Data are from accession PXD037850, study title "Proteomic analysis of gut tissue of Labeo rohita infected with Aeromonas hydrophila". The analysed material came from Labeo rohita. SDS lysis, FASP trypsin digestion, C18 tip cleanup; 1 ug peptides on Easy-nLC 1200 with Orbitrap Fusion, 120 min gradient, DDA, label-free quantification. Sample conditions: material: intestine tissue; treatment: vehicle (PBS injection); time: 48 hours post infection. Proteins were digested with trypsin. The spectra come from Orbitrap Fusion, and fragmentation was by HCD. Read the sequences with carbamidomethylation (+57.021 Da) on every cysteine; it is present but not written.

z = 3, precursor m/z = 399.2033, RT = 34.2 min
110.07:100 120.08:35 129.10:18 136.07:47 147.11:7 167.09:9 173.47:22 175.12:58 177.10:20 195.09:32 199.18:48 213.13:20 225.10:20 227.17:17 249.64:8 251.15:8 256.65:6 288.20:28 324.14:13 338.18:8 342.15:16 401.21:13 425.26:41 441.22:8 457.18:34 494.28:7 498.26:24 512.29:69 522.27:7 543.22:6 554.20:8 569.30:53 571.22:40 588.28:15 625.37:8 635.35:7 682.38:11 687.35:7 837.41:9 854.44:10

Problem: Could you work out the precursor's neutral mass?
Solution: A neutral mass of 1194.588 Da follows from (m/z − 1.00728) × 3.

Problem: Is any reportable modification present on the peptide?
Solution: Negative.

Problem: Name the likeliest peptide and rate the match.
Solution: HGFDNLSHLR
Conf.: 99%

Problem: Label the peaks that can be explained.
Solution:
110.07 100 Imm-H
120.08 35 Imm-F
129.10 18 unknown
136.07 47 unknown
147.11 7 unknown
167.09 9 a2
173.47 22 unknown
175.12 58 y1
177.10 20 unknown
195.09 32 b2
199.18 48 unknown
213.13 20 y3^2
225.10 20 int(SH)
227.17 17 unknown
249.64 8 unknown
251.15 8 int(HL)
256.65 6 y4^2
288.20 28 y2
324.14 13 b3-18
338.18 8 int(LSH)
342.15 16 b3
401.21 13 unknown
425.26 41 y3
441.22 8 unknown
457.18 34 b4
494.28 7 y4-18
498.26 24 unknown
512.29 69 y4
522.27 7 unknown
543.22 6 a5
554.20 8 b5-17
569.30 53 unknown
571.22 40 b5
588.28 15 unknown
625.37 8 y5
635.35 7 unknown
682.38 11 unknown
687.35 7 unknown
837.41 9 y7-17
854.44 10 y7

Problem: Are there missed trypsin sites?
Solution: Zero missed sites.